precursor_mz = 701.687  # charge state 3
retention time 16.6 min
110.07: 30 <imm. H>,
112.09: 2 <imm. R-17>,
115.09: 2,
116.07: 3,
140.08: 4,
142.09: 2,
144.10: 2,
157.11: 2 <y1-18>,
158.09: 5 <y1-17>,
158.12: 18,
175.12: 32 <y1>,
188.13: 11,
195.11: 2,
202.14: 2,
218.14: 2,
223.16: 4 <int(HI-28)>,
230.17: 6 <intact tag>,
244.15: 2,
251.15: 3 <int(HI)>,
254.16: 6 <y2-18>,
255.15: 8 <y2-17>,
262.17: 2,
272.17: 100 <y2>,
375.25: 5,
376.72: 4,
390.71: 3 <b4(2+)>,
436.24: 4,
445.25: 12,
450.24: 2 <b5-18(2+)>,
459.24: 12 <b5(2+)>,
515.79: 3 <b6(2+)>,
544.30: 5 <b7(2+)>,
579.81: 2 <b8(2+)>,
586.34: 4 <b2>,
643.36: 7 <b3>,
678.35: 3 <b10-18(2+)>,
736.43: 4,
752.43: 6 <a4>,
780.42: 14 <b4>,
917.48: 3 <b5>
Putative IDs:
* [TMT6plex]-QK[Succinyl]GHHIGAQSVEDDPR - 90%
PTMs: a TMT 6/10/11-plex tag on the N-terminus and succinylation on K2
Formula: C85[13C]4H140N27[15N]O31
Bond coverage: 9 of 15
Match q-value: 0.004
Protein match: Nebulin (Neb, A0A571BF58)
Protein's organism: Mus musculus
Order taken from the database: Q1-K2, Q9-D14

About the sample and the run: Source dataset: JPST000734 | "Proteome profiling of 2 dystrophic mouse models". The origin of the sample is Mus musculus. Sample conditions: strain: C57BL/6 background; material: tibialis anterior muscle; health: mixed: healthy and Duchenne muscular dystrophy models; time: 16 weeks of age; multiplexed genotypes: wild type, mdx, mdx52 (3 mice each); fraction: IEF fraction 66. Proteins were proteolysed with trypsin. How were the spectra acquired? On Q Exactive, using HCD.